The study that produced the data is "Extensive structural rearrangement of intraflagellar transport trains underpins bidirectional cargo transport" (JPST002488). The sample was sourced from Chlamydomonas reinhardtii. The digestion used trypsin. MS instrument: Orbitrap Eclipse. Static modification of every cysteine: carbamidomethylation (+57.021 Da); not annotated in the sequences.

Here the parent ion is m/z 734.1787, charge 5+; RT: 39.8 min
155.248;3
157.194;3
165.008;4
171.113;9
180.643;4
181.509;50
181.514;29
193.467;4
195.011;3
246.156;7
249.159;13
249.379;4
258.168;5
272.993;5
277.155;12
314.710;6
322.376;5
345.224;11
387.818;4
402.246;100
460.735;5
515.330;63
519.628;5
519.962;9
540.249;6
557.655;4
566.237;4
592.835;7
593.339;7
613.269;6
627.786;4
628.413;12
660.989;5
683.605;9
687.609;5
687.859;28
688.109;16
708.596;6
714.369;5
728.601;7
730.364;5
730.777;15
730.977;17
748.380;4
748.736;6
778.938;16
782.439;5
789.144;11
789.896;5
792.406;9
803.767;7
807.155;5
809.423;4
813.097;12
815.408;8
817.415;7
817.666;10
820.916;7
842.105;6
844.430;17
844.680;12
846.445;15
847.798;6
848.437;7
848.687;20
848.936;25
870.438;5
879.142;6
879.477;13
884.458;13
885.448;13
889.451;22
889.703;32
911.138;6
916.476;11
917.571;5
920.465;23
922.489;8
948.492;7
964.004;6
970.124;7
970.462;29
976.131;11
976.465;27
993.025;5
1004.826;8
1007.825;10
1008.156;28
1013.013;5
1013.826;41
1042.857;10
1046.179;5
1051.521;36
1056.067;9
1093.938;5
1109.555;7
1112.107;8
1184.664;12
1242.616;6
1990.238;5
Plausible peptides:
* IYLRMDQPNTALEHYTSALGAHPGDSSLLLGVAR | high, 90%
Precursor error: -1.4 ppm
Intensity explained: 38%
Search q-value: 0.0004
Ion assignments: 246.16 = y2, 249.16 = a2, 258.17 = y5++, 277.16 = b2, 314.71 = y6++, 345.22 = y3, 402.25 = y4, 460.74 = b7++, 515.33 = y5, 592.84 = y12++, 593.34 = y12++ M+1, 628.41 = y6, 730.78 = prec-NH3^5, 730.98 = prec-NH3^5 M+1, 792.41 = b6, 916.48 = y27+++, 920.47 = b7, 976.13 = b27+++, 976.47 = b27+++ M+1, 993.03 = y20++, 1013.83 = b28+++, 1051.52 = b29+++, 1109.56 = b19++, 1184.66 = y12